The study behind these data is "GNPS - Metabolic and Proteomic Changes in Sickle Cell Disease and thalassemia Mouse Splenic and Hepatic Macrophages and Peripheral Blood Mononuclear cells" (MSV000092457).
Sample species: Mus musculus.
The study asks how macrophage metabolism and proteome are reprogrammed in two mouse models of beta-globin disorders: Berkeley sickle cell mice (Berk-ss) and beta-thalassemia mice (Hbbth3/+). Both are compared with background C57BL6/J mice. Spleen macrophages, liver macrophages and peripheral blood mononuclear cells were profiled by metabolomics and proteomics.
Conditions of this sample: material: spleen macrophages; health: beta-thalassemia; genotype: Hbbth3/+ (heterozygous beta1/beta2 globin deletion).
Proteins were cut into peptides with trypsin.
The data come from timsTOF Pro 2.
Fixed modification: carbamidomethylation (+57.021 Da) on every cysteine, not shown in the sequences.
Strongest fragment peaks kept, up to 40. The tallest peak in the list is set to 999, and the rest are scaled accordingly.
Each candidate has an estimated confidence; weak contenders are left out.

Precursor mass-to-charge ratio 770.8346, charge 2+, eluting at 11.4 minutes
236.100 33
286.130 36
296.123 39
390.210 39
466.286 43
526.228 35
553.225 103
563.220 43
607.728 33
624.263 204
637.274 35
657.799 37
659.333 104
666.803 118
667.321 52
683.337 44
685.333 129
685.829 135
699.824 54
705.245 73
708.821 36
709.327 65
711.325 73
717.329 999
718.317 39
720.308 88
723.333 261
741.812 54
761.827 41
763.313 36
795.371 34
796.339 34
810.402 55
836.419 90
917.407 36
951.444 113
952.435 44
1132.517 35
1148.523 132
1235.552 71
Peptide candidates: {"TP(ox)SCQDIVAGDM(ox)SK": 0.40}
Precursor neutral mass: 1539.655 Da
Peak annotations: 553.225: y(5), 624.263: y(6), 659.333: y(7)-CH4SO, 705.245: b(6), 720.308: y(13)++, 723.333: y(7), 761.827: p-H2O++, 836.419: y(8), 917.407: b(8), 951.444: y(9)